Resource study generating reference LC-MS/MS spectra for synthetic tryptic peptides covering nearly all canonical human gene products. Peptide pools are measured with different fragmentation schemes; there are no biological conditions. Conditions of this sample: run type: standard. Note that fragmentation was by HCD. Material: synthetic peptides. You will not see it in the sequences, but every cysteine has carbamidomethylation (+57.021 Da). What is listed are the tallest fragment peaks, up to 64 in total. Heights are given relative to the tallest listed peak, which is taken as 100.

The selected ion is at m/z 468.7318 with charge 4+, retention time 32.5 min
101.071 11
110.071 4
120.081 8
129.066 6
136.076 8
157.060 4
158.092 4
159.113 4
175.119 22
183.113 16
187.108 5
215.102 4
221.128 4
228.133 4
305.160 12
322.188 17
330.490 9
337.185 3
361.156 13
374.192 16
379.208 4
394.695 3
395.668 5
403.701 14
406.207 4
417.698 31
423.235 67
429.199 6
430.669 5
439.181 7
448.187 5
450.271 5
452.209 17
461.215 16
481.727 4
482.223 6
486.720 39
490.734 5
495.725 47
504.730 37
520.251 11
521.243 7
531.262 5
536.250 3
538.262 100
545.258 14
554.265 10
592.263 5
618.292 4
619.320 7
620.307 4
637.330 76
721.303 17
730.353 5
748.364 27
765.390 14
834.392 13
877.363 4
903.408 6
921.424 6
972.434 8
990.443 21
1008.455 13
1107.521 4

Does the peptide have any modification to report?
No, nothing to report.

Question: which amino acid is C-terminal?
R, arginine.

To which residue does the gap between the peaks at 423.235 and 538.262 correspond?
The gap amounts to 115.027; the matching residue is aspartate (D) at residue mass 115.027.

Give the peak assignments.
mz,ion
175.12,y1+
322.19,y2+
423.24,y3+
538.26,y4+
637.33,y5+
765.39,y6+
429.20,b4+
215.10,b4++
592.26,b5+
721.30,b6+
361.16,b6++
834.39,b7+
417.70,b7++
921.42,b8+
461.22,b8++
1008.46,b9+
504.73,b9++
1107.52,b10+
554.27,b10++
618.29,b11++
158.09,y1-NH3+
305.16,y2-NH3+
406.21,y3-NH3+
520.25,y4-H2O+
619.32,y5-H2O+
620.31,y5-NH3+
748.36,y6-NH3+
374.19,y6-H2O++
903.41,b8-H2O+
452.21,b8-H2O++
990.44,b9-H2O+
495.73,b9-H2O++
545.26,b10-H2O++
159.11,internal SV-CO
187.11,internal SV
228.13,internal VQ
101.07,immonium Q
110.07,immonium H
120.08,immonium F
136.08,immonium Y

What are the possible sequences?
GPHHYELSSVQVDTFR
P(correct): 99%

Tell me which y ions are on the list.
y1, y2, y3, y4, y5 and y6.